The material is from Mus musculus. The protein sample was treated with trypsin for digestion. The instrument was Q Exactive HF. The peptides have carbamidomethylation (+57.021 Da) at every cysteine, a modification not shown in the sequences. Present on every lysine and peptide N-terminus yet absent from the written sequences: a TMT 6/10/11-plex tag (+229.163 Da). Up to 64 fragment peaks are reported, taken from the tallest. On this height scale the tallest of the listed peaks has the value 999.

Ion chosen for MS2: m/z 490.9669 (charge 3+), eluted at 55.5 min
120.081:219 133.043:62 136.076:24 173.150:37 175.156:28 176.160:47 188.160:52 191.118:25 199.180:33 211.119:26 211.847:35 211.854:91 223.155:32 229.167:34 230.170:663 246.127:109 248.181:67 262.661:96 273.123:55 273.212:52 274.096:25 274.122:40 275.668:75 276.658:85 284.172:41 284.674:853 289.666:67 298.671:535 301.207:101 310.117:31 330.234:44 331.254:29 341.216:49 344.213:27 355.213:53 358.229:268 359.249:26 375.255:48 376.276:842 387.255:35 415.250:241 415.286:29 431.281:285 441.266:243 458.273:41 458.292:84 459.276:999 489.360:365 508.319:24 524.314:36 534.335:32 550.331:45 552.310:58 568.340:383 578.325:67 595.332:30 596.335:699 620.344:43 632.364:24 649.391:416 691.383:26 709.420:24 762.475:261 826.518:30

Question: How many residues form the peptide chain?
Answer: Residues: 9.

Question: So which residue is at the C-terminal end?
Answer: Lysine (K)

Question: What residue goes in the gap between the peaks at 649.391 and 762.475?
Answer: The two peaks differ by 113.084; this matches leucine or isoleucine (L/I), residue mass 113.084.

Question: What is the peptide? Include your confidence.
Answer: {"AGTHILCIK": 0.99}

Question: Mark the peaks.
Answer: 133.04 -> immonium C(cam), 230.17 -> whole tag, 246.13 -> internal LC-CO, 273.21 -> a1, 274.12 -> internal LC, 289.67 -> b4-H2O++, 298.67 -> b4++, 301.21 -> b1, 330.23 -> a2, 355.21 -> b5++, 358.23 -> b2, 359.25 -> y1-NH3, 376.28 -> y1, 431.28 -> a3, 441.27 -> b3-H2O, 459.28 -> b3, 489.36 -> y2, 568.34 -> a4, 578.33 -> b4-H2O, 596.34 -> b4, 632.36 -> y3-NH3, 649.39 -> y3, 709.42 -> b5, 762.48 -> y4

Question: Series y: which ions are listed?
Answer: y1, y2, y3 and y4.

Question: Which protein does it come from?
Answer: Pyruvate carboxylase, mitochondrial (Pc, Q05920), residues 733 to 741; it is shared, with other genes numbering 1.

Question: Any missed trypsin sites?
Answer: None were missed.

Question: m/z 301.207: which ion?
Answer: For m/z 301.207, the assignment is b1: the first residue (A), charge 1+.